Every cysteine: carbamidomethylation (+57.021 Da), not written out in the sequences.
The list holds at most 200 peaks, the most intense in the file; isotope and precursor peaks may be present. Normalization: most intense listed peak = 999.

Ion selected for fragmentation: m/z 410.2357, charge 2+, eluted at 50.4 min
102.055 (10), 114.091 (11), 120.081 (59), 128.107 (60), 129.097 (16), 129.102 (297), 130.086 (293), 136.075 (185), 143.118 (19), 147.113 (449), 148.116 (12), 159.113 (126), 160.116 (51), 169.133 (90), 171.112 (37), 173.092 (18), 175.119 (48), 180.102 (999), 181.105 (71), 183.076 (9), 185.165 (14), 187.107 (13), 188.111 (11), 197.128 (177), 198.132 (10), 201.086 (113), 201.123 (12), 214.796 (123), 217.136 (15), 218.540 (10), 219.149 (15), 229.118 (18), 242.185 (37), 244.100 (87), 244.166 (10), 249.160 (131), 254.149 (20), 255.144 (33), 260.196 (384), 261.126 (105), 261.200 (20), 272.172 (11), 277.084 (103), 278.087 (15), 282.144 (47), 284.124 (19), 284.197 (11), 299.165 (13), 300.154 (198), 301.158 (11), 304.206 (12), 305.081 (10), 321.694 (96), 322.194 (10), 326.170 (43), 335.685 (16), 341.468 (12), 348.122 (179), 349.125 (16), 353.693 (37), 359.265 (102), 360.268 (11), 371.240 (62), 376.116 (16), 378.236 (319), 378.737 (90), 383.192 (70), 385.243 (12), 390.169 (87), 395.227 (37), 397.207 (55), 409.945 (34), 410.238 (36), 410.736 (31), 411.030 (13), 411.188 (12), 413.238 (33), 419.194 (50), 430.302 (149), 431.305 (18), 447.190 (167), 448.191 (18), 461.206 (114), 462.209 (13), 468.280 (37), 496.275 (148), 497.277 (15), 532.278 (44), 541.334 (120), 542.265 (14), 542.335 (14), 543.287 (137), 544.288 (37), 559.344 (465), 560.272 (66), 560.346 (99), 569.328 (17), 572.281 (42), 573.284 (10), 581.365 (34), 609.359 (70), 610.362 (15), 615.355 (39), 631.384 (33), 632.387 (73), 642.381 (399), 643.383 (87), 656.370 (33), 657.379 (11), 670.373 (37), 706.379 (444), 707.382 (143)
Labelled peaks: 147.113 is y1, 260.196 is y2, 359.265 is y3, 430.302 is y4, 559.344 is y5, 706.379 is y6, 353.693 is y6²⁺, 261.126 is b2, 390.169 is b3, 461.206 is b4, 560.272 is b5, 129.102 is y1-H2O, 130.086 is y1-NH3, 242.185 is y2-H2O, 541.334 is y5-H2O, 642.381 is y6-CH4SO, 321.694 is y6-CH4SO²⁺, 197.128 is b2-CH4SO, 326.170 is b3-CH4SO, 397.207 is b4-CH4SO, 496.275 is b5-CH4SO, 542.265 is b5-H2O, 609.359 is b6-CH4SO, 532.278 is a5, 378.236 is precursor-CH4SO²⁺, 410.238 is precursor²⁺, 282.144 is int EAV-H2O, 284.197 is int AVL, 300.154 is int EAV, 348.122 is int M(+15.99)EA, 413.238 is int EAVL, 447.190 is int M(+15.99)EAV, 102.055 is imm E, 148.116 is y1 M+1, 198.132 is b2-CH4SO M+1, 261.200 is y2 M+1, 301.158 is int EAV M+1, 322.194 is y6-CH4SO²⁺ M+1, 349.125 is int M(+15.99)EA M+1, 360.268 is y3 M+1, 378.737 is precursor-CH4SO²⁺ M+1, 410.736 is precursor²⁺ M+1, 431.305 is y4 M+1, 448.191 is int M(+15.99)EAV M+1, 462.209 is b4 M+1, 497.277 is b5-CH4SO M+1, 542.335 is y5-H2O M+1, 560.346 is y5 M+1, 610.362 is b6-CH4SO M+1, 643.383 is y6-CH4SO M+1, 707.382 is y6 M+1
Suggested sequence: LM(+15.99)EAVLK
P(correct): 99%
Modifications: oxidation on M2
Monoisotopic mass: 818.4572 Da
Error: -0.4 ppm
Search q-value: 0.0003
Neutral mass: 818.457 Da

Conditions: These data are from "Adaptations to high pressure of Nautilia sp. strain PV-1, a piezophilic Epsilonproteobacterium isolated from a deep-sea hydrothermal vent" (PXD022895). Origin (species): Nautilia sp. PV-1. Experimental condition: strain: PV-1; material: cells; genome: NZ_CP026530. The digesting enzyme was trypsin. Acquired on Q Exactive HF.